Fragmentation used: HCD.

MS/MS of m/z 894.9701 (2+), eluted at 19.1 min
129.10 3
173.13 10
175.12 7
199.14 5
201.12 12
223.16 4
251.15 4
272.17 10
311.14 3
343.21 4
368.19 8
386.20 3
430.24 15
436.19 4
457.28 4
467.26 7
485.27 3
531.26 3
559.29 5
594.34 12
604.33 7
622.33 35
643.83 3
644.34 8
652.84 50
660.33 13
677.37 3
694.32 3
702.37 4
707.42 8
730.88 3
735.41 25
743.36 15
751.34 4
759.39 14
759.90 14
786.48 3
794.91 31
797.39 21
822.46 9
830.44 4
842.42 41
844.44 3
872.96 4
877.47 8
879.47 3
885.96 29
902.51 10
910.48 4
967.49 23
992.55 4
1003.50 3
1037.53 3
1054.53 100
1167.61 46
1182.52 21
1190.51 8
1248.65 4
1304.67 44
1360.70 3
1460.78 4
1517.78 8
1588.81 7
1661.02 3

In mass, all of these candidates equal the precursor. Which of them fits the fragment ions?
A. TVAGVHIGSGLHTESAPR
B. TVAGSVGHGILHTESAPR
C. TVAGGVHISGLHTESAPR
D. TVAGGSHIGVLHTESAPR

Answer: C (TVAGGVHISGLHTESAPR).

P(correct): 0.99
Identified fragments: 175.12: y1, 272.17: y2, 343.21: y3, 430.24: y4, 559.29: y5, 660.33: y6, 797.39: y7, 910.48: y8, 967.49: y9, 1054.53: y10, 1167.61: y11, 1304.67: y12, 652.84: y12++, 702.37: y13++, 730.88: y14++, 1588.81: y16, 794.91: y16++, 201.12: b2, 386.20: b5, 485.27: b6, 622.33: b7, 735.41: b8, 822.46: b9, 879.47: b10, 992.55: b11, 1517.78: b16, 759.39: b16++, 643.83: y12-H2O++, 368.19: b5-H2O, 467.26: b6-H2O, 604.33: b7-H2O, 173.13: a2, 457.28: a6, 594.34: a7, 707.42: a8, 885.96: precursor-H2O++, 223.16: int HI-CO, 251.15: int HI, 759.90: b16++ isotope